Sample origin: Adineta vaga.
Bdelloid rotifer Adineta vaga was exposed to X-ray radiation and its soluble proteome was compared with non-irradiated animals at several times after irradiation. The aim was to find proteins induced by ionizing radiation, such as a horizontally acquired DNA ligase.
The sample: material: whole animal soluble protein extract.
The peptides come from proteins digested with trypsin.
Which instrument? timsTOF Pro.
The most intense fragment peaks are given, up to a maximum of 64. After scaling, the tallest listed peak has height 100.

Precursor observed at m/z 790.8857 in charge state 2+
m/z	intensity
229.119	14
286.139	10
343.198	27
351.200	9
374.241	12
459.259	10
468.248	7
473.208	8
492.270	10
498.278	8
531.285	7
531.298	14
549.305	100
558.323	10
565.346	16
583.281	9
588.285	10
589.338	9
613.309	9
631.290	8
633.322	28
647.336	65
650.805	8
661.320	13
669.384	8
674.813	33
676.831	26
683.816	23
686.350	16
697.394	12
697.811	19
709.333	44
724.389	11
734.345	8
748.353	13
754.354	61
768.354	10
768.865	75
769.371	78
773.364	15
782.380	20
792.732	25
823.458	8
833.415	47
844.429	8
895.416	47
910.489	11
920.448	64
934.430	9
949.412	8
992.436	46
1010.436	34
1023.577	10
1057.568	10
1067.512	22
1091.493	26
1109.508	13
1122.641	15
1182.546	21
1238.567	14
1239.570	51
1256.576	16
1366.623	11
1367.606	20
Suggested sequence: LDIGN(+0.98)FSWGSEGVAK
Posterior probability: 0.99
Molecular formula: C71H105N17O24
Calculated mass: 1579.7518 Da
Precursor mass error: +3.2 ppm
Share of listed intensity explained: 28%
Protein: 40S ribosomal protein S8 (BJG266_LOCUS36723, A0A813SN43)
Location: 60-74
Annotation: 229.12 = b2, 286.14 = internal-DIG, 374.24 = y4, 633.32 = a6, 647.34 = y7, 661.32 = b6, 676.83 = y13++, 734.35 = y14++, 748.35 = b7, 833.42 = y8, 920.45 = y9, 934.43 = b8, 1067.51 = y10, 1182.55 = y11, 1239.57 = y12